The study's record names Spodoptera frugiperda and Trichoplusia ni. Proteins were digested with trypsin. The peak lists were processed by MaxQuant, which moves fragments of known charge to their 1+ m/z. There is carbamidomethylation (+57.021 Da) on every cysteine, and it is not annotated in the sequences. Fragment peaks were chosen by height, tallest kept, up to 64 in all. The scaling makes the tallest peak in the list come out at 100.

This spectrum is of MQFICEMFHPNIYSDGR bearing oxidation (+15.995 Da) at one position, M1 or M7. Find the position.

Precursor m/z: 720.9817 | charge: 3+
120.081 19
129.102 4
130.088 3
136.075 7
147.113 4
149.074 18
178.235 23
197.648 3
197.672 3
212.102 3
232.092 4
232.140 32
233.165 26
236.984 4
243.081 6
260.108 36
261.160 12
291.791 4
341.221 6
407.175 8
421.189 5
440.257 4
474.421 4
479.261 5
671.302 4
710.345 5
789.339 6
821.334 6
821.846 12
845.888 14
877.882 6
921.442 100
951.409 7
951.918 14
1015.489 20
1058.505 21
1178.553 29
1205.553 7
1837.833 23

It is M7, and not M1, that fits b2 at 260.108, b3 at 407.175 and y15^2 at 951.409. The modification lies on M7, hence MQFICEM[+15.9949]FHPNIYSDGR.

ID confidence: 0.99
Annotation:
y2: 232.140
y6: 710.345
y8: 921.442
y9: 1058.505
y10: 1205.553
y13^2: 821.334
y14^2: 877.882
y15^2: 951.409
b2: 260.108
b3: 407.175
y13-64^2: 789.339
y14-64^2: 845.888
y15-64: 1837.833
b2-17: 243.081
int(PN): 212.102
int(FI-28): 233.165
int(FI): 261.160
int(FIC): 421.189
F immonium: 120.081
Y immonium: 136.075
y15^2 13C: 951.918